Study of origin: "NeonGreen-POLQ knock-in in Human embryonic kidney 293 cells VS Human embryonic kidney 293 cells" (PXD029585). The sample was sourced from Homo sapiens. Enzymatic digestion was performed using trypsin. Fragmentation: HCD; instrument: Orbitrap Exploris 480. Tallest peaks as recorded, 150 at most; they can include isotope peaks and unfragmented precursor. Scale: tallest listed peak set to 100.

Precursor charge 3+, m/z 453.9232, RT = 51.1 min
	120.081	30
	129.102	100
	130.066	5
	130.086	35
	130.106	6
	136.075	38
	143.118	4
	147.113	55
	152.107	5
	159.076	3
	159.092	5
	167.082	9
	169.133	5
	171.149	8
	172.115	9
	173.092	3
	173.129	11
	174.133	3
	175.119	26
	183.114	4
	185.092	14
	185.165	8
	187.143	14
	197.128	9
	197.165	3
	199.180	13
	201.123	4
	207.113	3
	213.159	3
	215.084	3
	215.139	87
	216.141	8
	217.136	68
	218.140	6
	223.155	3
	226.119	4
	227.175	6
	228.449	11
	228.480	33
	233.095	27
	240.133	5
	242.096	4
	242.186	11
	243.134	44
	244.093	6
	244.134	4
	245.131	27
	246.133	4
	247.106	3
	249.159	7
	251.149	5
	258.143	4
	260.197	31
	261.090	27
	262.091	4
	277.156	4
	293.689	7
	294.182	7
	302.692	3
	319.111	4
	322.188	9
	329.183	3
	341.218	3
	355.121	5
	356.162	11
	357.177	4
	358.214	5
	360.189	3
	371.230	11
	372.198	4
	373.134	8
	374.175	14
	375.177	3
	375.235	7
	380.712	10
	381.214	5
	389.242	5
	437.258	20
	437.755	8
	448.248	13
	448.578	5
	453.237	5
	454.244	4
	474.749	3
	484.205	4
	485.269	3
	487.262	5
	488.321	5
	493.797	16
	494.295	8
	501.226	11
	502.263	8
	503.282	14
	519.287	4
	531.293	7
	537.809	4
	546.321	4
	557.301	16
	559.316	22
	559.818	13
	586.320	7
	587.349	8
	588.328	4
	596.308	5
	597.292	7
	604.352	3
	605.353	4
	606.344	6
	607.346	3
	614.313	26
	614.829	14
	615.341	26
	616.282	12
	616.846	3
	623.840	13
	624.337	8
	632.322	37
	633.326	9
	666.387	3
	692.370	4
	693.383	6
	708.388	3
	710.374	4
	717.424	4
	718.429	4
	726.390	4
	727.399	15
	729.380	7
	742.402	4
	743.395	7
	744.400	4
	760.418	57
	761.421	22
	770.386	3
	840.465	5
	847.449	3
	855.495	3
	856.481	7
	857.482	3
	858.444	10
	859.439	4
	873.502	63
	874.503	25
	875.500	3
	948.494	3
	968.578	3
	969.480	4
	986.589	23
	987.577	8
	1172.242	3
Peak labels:
m/z 147.113: y1 +K
m/z 260.197: y2 +L
m/z 389.242: y3 +E
m/z 503.282: y4 +N
m/z 632.322: y5 +E
m/z 760.418: y6 +K
m/z 380.712: y6++
m/z 873.502: y7 +L
m/z 437.258: y7++
m/z 986.589: y8 +L
m/z 493.797: y8++
m/z 559.316: y9++ +M
m/z 623.840: y10++ +E
m/z 243.134: b2 +LE
m/z 374.175: b3 +M
m/z 487.262: b4 +L
m/z 129.102: y1-H2O
m/z 130.086: y1-NH3
m/z 242.186: y2-H2O
m/z 371.230: y3-H2O
m/z 485.269: y4-H2O
m/z 614.313: y5-H2O
m/z 742.402: y6-H2O
m/z 743.395: y6-NH3
m/z 372.198: y6-NH3++
m/z 855.495: y7-H2O
m/z 856.481: y7-NH3
m/z 968.578: y8-H2O
m/z 614.829: y10-H2O++
m/z 356.162: b3-H2O
m/z 215.139: a2
m/z 448.248: p-NH3+++
m/z 199.180: int. LL-CO
m/z 217.136: int. ML-CO
m/z 227.175: int. LL
m/z 233.095: int. EM-CO
m/z 240.133: int. KE-H2O
m/z 244.093: int. EN
m/z 245.131: int. ML
m/z 258.143: int. KE
m/z 261.090: int. EM
m/z 357.177: int. NEL
m/z 358.214: int. MLL
m/z 373.134: int. ENE
m/z 501.226: int. KENE
m/z 130.106: y1-H2O isotope
m/z 216.141: a2 isotope
m/z 218.140: int. ML-CO isotope
m/z 246.133: int. ML isotope
m/z 262.091: int. EM isotope
m/z 375.177: b3 isotope
m/z 381.214: y6++ isotope
m/z 437.755: y7++ isotope
m/z 494.295: y8++ isotope
m/z 559.818: y9++ isotope
m/z 624.337: y10++ isotope
m/z 633.326: y5 isotope
m/z 744.400: y6-NH3 isotope
m/z 761.421: y6 isotope
m/z 857.482: y7-NH3 isotope
m/z 874.503: y7 isotope
m/z 875.500: y7 2nd isotope
Best hit: LEMLLKENELK - high, 99%
Calculated monoisotopic mass: 1358.7479 Da
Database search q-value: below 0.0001
Protein: Kinesin-like protein KIF18A (KIF18A, Q8NI77)